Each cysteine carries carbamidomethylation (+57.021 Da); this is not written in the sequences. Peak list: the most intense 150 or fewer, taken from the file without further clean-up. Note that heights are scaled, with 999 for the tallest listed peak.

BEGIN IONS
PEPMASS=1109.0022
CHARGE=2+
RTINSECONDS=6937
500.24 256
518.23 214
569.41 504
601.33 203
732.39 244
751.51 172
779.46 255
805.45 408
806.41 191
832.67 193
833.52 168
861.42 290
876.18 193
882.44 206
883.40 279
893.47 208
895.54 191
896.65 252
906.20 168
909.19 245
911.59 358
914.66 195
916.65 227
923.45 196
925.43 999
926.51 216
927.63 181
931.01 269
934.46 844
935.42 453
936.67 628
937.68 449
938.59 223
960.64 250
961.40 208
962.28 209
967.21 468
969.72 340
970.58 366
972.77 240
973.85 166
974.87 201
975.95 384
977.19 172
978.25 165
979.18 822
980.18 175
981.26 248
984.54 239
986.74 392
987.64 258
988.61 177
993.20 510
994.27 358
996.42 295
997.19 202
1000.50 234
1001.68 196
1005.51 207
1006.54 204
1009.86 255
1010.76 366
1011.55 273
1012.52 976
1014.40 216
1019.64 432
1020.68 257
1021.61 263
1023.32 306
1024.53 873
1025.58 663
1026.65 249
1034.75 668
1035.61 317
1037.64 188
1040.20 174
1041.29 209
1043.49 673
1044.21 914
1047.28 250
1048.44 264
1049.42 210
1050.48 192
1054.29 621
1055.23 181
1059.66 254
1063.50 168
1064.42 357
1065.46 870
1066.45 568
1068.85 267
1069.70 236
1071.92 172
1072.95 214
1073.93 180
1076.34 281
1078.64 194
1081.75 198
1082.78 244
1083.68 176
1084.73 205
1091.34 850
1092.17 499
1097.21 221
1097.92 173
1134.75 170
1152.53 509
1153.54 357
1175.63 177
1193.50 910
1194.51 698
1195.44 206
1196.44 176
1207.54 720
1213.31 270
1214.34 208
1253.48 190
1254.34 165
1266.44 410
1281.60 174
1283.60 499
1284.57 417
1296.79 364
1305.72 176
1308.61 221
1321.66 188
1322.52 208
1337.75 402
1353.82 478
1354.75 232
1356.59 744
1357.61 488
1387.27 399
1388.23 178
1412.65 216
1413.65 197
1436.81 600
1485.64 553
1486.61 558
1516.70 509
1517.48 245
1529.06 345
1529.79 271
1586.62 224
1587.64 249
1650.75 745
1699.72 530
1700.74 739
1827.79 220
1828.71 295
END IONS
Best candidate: TMEKSDLEMQYETLQEEL
Match confidence: very high
Calculated monoisotopic mass: 2215.9865 Da
Precursor error: +1.5 ppm
Intensity explained: 29%
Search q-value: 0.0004
Protein: Keratin, type I cytoskeletal 9 (KRT9, P35527)
Position in protein: 268-285
Organism: Homo sapiens
Peak identities:
500.24 → y4-H2O
518.23 → y4
732.39 → y6
805.45 → b7
806.41 → b7+i
861.42 → y7
934.46 → b8
935.42 → b8+i
993.20 → y16^2
1024.53 → y8
1025.58 → y8+i
1048.44 → b9-NH3
1049.42 → b9-NH3+i
1065.46 → b9
1066.45 → b9+i
1152.53 → y9
1153.54 → y9+i
1193.50 → b10
1194.51 → b10+i
1283.60 → y10
1284.57 → y10+i
1356.59 → b11
1357.61 → b11+i
1412.65 → y11
1413.65 → y11+i
1485.64 → b12
1486.61 → b12+i
1586.62 → b13
1587.64 → b13+i
1699.72 → b14
1827.79 → b15
1828.71 → b15+i

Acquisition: This sample is of Homo sapiens origin. The peptides result from digestion with chymotrypsin. Peptide fragmentation: CID. Fragment masses are of low resolution, good to about 0.5 m/z.